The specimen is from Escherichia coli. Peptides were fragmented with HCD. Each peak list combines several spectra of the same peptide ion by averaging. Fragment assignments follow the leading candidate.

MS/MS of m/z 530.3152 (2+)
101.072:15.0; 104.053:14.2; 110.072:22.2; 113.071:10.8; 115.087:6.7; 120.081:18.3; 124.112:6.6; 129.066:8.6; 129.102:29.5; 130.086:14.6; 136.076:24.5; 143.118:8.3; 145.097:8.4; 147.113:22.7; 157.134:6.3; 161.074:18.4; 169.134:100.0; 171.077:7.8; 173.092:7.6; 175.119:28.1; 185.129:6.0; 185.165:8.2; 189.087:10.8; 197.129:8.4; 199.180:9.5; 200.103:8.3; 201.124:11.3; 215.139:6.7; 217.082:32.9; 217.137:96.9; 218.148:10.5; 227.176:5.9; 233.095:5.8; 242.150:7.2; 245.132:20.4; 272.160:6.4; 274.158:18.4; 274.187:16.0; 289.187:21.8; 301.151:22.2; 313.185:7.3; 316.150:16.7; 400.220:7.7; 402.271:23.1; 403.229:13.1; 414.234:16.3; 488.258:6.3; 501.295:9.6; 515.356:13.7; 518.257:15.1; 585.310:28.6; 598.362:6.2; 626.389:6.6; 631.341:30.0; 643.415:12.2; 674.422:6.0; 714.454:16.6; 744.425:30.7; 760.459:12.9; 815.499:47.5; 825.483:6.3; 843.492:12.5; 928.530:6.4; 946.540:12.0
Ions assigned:
y1 +K: 147.11
y2 +A: 218.15
y3 +A: 289.19
y4 +L: 402.27
y5 +I: 515.36
y6 +Q: 643.42
y7 +A: 714.45
y8 +T: 815.50
y9 +M: 946.54
b2 +IM: 245.13
y1-H2O: 129.10
y1-NH3: 130.09
y2-NH3: 201.12
y3-NH3: 272.16
y6-NH3: 626.39
y9-H2O: 928.53
a2: 217.14
internal TAQ: 301.15
internal AQI: 313.19
internal TAQI: 414.23
imm. Q: 101.07
imm. M: 104.05
ID: IMTAQILAAK (very strong)
Modified residues: none; Elemental formula: C47H86N12O13S; Theoretical neutral mass: 1058.6158 Da; Explained intensity: 42%; Cleavages seen: 9 of 9; Protein match: D-allulose-6-phosphate 3-epimerase (alsE, P32719); Position in protein: 212-221; Protein's organism: Escherichia coli; Order taken from the database: none